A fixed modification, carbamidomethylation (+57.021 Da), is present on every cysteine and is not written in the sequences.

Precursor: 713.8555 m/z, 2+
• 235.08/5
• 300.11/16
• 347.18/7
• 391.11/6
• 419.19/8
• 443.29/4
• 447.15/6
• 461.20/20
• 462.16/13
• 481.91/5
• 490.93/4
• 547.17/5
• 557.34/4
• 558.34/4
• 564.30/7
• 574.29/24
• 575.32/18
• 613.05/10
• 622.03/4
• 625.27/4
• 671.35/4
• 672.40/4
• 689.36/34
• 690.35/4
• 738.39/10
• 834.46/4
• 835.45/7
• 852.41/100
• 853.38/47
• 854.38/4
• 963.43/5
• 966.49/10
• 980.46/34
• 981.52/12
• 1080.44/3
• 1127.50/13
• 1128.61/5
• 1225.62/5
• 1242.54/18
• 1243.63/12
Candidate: AIDFQYDLNTAR
Posterior probability: 0.99
Modified residues: none | Monoisotopic mass: 1425.6888 Da | Share of listed intensity explained: 77% | Bond coverage: 8 of 11 | Protein match: Protein p97 cilium adhesin (P97, Q601L9) | Residues: 210-221 | Neutral mass: 1425.696 Da
Assignments: 300.11: b3; 347.18: y3; 419.19: a4; 443.29: y4-H2O; 447.15: b4; 461.20: y4; 481.91: y8-H2O^2; 490.93: y8^2; 547.17: a5; 564.30: y9^2; 574.29: y5; 613.05: y10-H2O^2; 671.35: y6-H2O; 672.40: y6-NH3; 689.36: y6; 690.35: y6 13C; 738.39: b6; 834.46: y7-H2O; 852.41: y7; 963.43: y8-NH3; 966.49: b8; 980.46: y8; 981.52: y8 13C; 1080.44: b9; 1127.50: y9; 1128.61: y9 13C; 1225.62: y10-NH3; 1242.54: y10; 1243.63: y10 13C

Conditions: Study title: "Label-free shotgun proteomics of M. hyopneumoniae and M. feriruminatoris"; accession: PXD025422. The study's record names Mesomycoplasma hyopneumoniae 232 and Mycoplasma feriruminatoris. Sample conditions: strain: 232; material: cells; medium: Hayflick medium without glucose with 0.5% sodium pyruvate; time: 48 h growth. Protease: trypsin. The spectra come from LTQ Orbitrap Velos, and fragmentation was by CID. Fragment m/z values are accurate only to about 0.5.